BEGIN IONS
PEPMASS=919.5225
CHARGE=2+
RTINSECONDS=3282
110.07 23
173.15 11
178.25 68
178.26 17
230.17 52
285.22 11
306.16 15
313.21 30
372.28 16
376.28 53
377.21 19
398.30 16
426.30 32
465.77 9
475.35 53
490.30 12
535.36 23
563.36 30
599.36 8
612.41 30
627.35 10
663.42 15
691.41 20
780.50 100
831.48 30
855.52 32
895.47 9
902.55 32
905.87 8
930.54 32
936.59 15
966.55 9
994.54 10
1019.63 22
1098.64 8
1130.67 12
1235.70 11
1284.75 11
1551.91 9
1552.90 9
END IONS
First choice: [TMT6plex]-M[Oxidation]IHQM[Oxidation]GVPAHVK[TMT6plex] - very high, 99%
Precursor error: +10.7 ppm
Share of listed intensity explained: 56%
Backbone bonds with an ion: 8 of 11
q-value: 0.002
Protein match: Stage 0 sporulation protein A homolog (Dhaf_3481, B8FQ38)
Protein's organism: Desulfitobacterium hafniense
Marked peaks: 110.07 = imm. H | 230.17 = intact tag | 306.16 = int PAH | 376.28 = y1 | 377.21 = b1 | 426.30 = b2-CH4SO | 475.35 = y2 | 490.30 = b2 | 563.36 = b3-CH4SO | 599.36 = a3 | 612.41 = y3 | 627.35 = b3 | 691.41 = b4-CH4SO | 780.50 = y5 | 895.47 = b6-CH4SO | 936.59 = y7 | 994.54 = b7-CH4SO | 1019.63 = y8-CH4SO | 1284.75 = y10-CH4SO

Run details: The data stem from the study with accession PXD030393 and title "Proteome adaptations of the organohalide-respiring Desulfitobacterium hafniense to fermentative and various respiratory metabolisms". The sample material stems from Desulfitobacterium hafniense DCB-2. The sample: strain: DCB-2; material: cells; extract: OFF-Gel peptide fraction; fraction: 12. The digestion used trypsin. Setup: Orbitrap Fusion Lumos, HCD.